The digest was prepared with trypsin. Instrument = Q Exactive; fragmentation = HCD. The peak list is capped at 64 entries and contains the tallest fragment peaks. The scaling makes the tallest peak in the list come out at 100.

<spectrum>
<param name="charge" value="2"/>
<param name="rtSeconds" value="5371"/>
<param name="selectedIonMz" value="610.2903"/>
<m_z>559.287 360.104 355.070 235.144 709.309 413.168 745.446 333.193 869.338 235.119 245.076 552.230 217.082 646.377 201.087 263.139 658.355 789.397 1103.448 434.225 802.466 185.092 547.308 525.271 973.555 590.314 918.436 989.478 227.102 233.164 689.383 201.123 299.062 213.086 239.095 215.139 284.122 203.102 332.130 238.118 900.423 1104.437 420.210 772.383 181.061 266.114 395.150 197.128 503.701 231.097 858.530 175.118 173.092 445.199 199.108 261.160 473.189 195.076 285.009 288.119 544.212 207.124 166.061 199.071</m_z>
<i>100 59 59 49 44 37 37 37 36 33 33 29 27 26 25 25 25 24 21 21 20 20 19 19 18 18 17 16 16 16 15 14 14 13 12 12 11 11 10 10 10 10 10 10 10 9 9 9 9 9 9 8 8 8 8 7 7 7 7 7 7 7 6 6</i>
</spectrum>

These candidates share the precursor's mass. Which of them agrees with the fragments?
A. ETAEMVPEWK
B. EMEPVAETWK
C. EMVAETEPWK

Best fit: A
Count of matched b and y ions: 7 for A, 1 for B and 2 for C.

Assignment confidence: 90%
Annotation:
- a_2, 203.102
- b_2-H2O, 213.086
- b_2, 231.097
- b_3-H2O, 284.122
- AEM internal, 332.130
- y_2, 333.193
- b_4-H2O, 413.168
- b_5-H2O, 544.212
- y_4, 559.287
- y_5, 658.355
- y_6, 789.397
- y_7-H2O, 900.423
- y_7, 918.436
- y_8, 989.478